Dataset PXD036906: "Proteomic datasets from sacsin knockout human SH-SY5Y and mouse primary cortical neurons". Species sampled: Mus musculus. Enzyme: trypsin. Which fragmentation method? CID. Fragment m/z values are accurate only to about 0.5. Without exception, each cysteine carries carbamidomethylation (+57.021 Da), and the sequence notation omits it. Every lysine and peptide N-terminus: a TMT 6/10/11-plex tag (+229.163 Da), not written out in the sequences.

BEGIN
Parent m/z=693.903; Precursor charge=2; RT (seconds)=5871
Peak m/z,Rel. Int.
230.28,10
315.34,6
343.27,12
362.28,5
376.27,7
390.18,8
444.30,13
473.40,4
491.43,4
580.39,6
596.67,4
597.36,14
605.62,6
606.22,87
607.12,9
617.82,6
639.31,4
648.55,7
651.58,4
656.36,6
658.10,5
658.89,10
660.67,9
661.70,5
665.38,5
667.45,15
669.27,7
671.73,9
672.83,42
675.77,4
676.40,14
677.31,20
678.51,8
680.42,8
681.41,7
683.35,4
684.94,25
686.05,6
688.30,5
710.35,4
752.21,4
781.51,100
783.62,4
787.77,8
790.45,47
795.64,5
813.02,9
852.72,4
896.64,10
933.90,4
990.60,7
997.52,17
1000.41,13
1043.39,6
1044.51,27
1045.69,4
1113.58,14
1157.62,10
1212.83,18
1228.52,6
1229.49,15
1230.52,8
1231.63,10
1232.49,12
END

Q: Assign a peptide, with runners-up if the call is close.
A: {"CTDALPLLVR": "99%"}

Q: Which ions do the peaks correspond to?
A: 362.28 -> a(1), 390.18 -> b(1), 580.39 -> y(5)-NH3, 597.36 -> y(5), 606.22 -> b(3), 607.12 -> b(3) iso1, 677.31 -> b(4), 684.94 -> prec-H2O 2+, 781.51 -> y(7), 790.45 -> b(5), 896.64 -> y(8), 997.52 -> y(9), 1000.41 -> b(7), 1113.58 -> b(8)